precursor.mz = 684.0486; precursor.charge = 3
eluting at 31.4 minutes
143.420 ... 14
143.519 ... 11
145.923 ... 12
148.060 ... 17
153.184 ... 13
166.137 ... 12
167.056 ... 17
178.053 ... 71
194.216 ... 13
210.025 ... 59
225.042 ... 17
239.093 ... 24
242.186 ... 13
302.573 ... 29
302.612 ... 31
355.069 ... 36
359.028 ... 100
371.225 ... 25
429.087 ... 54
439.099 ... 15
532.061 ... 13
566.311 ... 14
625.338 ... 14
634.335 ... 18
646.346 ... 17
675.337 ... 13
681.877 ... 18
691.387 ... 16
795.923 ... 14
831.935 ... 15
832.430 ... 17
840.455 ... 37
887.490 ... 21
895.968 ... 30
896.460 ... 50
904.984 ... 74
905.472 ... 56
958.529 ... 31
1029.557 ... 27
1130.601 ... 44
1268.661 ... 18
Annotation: 675.34 = y5+, 887.49 = y7+, 958.53 = y8+, 1029.56 = y9+, 1130.60 = y10+, 634.34 = y11++, 840.46 = y15++, 904.98 = y16++, 646.35 = y17+++, 242.19 = b2+, 371.23 = b3+, 625.34 = y11-H2O++, 681.88 = y12-H2O++, 795.92 = y14-H2O++, 831.94 = y15-NH3++, 895.97 = y16-H2O++, 896.46 = y16-NH3++, 832.43 = y15-NH3++ isotope
Match: LKEALDIHTAAVIERNEK
How sure: 90%
Mods: none | Precursor error: +1.0 ppm | Matched intensity: 42% | Bonds covered: 9 of 17 | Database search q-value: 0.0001 | Source protein: Sphingolipid long chain base-responsive protein LSP1 (ASPBRDRAFT_25232, A0A1L9V0Y8) | Residues: 549-566

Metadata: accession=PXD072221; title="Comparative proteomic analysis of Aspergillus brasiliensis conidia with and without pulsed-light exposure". Taxonomy: Aspergillus brasiliensis CBS 101740. The sample: strain: CBS 101740; material: conidia; treatment: untreated control; dose: 0 J/cm2. The sample was digested using trypsin. MS instrument: Q Exactive HF.